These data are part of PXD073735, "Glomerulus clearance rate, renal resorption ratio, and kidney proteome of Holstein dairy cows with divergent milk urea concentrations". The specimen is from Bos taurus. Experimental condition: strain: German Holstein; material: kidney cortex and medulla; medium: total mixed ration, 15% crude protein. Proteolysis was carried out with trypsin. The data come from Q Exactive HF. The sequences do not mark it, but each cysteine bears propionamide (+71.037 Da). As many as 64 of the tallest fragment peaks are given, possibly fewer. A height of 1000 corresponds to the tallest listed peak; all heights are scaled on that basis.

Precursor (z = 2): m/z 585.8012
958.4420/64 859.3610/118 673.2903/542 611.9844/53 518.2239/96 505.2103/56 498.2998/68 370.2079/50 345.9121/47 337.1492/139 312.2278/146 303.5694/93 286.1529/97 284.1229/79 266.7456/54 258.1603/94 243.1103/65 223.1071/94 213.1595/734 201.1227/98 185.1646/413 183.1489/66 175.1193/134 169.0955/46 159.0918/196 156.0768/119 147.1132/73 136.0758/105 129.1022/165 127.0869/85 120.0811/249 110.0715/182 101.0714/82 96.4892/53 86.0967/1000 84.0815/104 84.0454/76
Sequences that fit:
* VLVWPADFSH - 99%
Share of listed intensity explained: 76%
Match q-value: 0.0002
Source protein: UDP-glucuronosyltransferase (MGC152010, Q0II94)
Species: Bos taurus
Order not fixed by the main ion series: V1-L2, P5-A6, D7-F8
Fragment annotation: 86.10 = L/I immonium, 213.16 = b2, 673.29 = y6, 185.16 = a2, 120.08 = F immonium, 159.09 = W immonium, 110.07 = H immonium, 312.23 = b3, 337.15 = y6++, 156.08 = y1, 859.36 = y7, 286.15 = int(VW), 518.22 = int(PADFS), 258.16 = int(VW-CO), 284.12 = int(PAD), 498.30 = b4, 243.11 = y2, 958.44 = y8, 505.21 = y4, 169.10 = int(PA)